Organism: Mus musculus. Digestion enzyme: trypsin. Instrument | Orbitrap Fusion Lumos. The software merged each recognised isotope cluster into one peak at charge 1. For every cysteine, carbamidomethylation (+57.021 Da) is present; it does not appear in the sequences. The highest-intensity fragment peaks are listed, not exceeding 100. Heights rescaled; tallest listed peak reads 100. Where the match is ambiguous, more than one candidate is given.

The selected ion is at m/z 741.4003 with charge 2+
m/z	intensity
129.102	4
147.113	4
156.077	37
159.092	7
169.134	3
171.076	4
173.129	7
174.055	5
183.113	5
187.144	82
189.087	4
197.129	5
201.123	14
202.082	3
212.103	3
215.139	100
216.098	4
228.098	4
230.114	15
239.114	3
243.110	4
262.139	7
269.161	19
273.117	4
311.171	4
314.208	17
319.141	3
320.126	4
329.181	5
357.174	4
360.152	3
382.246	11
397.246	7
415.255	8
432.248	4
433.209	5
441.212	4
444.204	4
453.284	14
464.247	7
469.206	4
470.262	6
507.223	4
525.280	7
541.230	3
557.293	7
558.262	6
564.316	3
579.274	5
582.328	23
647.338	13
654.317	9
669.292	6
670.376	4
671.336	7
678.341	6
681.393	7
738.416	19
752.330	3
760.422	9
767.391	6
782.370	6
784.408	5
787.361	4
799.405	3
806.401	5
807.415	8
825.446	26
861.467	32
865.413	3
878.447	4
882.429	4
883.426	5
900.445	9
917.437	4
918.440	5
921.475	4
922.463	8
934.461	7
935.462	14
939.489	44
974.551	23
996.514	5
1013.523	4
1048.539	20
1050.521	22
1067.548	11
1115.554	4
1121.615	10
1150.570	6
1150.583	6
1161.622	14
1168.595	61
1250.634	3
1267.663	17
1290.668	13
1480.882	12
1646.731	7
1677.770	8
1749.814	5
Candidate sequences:
1. TLVTQNSGVEALIH, 0.99
PTMs: none | Precursor mass error: -1.7 ppm | Backbone bonds with an ion: 12 of 13 | Protein match: Junction plakoglobin (Jup, Q02257) | Organism: Mus musculus | Peptide ends: one end was not made by the enzyme
Fragment assignments:
215.139 → b2+
187.144 → a2+
1168.595 → y11+
939.489 → y9+
156.077 → y1+
825.446 → y8+
582.328 → y5+
1050.521 → y10-NH3+
269.161 → y2+
738.416 → y7+
1267.663 → y12+
314.208 → b3+
230.114 → int. TQ
453.284 → y4+
201.123 → int. VT
382.246 → y3+
1067.548 → y10+
922.463 → y9-NH3+
415.255 → b4+
397.246 → b4-H2O+
681.393 → y6+
173.129 → int. VT-CO
1150.583 → y11-H2O+
329.181 → int. VTQ
197.129 → b2-H2O+
183.113 → int. VT-H2O
311.171 → int. VTQ-H2O
243.110 → int. QN
921.475 → y9-H2O+
202.082 → int. NS
212.103 → int. TQ-H2O
1250.634 → y12-NH3+
564.316 → y5-H2O+